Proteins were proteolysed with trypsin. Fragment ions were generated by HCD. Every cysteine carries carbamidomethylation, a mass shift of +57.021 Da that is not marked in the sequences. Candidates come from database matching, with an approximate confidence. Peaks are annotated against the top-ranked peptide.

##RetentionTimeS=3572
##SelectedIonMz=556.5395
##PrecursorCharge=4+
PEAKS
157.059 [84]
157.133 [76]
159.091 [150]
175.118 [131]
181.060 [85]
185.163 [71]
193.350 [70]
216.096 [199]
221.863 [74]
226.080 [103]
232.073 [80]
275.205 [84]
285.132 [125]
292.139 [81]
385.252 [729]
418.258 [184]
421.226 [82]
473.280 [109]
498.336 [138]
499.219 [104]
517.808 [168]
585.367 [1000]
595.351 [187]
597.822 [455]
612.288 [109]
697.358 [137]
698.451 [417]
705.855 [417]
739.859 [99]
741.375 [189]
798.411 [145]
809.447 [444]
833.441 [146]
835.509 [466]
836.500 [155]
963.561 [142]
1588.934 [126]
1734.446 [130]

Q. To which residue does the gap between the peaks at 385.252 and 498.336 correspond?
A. Spacing 113.084 -> leucine or isoleucine (L/I), residue mass 113.084.

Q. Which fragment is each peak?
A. 175.118 is y1, 385.252 is y3, 498.336 is y4, 585.367 is y5, 698.451 is y6, 835.509 is y7, 418.258 is y7++, 963.561 is y8, 517.808 is y9++, 597.822 is y10++, 705.855 is y12++, 741.375 is y13++, 833.441 is y15++, 473.280 is y8-H2O++, 226.080 is b2-H2O, 216.096 is a2, 232.073 is int CA, 159.091 is imm(W)

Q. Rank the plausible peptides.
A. NEWKALASECAQHLSLPLR 99%

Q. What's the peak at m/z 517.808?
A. The peak at m/z 517.808 is y9++: the last 9 residues (AQHLSLPLR), charge 2+.

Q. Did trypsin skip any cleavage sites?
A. Missed cleavage count: 1; located after K4.

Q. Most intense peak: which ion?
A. The signal at m/z 585.367 corresponds to y5, namely the last 5 residues (SLPLR), charge 1+.